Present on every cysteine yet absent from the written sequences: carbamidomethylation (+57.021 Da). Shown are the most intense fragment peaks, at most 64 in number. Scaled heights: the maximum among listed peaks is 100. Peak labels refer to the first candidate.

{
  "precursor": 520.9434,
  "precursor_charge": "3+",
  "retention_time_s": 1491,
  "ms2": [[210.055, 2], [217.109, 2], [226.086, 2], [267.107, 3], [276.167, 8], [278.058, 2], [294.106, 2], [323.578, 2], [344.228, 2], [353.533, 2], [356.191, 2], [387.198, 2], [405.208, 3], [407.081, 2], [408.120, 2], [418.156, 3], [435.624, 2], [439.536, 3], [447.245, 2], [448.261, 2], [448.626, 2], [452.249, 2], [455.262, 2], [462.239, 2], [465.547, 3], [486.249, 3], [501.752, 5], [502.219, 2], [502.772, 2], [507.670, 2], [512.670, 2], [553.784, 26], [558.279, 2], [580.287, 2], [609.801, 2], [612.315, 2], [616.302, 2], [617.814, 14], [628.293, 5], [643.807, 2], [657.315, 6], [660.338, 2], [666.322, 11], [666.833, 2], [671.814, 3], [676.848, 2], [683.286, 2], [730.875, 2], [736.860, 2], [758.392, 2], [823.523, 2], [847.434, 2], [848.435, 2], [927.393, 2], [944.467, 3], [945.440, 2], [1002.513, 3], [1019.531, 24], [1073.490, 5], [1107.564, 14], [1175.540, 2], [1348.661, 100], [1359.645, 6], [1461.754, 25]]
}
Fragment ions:
m/z 276.167: y2
m/z 356.191: internal-INQ
m/z 387.198: y3-H2O
m/z 405.208: y3
m/z 455.262: b4
m/z 501.752: y8-NH3^2+
m/z 553.784: y9^2+
m/z 617.814: y10^2+
m/z 666.322: y11-NH3^2+
m/z 1019.531: y8
m/z 1348.661: y11
m/z 1461.754: y12
Best candidate: VINQSPFVRDETR
Est. probability: 99%
Molecular formula: C67H109N21O22
Calculated monoisotopic mass: 1559.8056 Da
Species: Caulobacter vibrioides
Observed mass: 1559.808 Da
Residues whose order the peaks leave open: P6-D10, T12-R13

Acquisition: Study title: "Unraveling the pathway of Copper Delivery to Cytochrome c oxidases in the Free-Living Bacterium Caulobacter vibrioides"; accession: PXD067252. Source species: Caulobacter vibrioides NA1000. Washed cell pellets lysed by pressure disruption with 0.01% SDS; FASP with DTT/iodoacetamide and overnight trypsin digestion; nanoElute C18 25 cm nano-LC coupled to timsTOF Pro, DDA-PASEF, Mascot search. Recorded for this sample: strain: NA1000; material: whole cells. The sample was digested using trypsin. The peptides were measured on timsTOF Pro.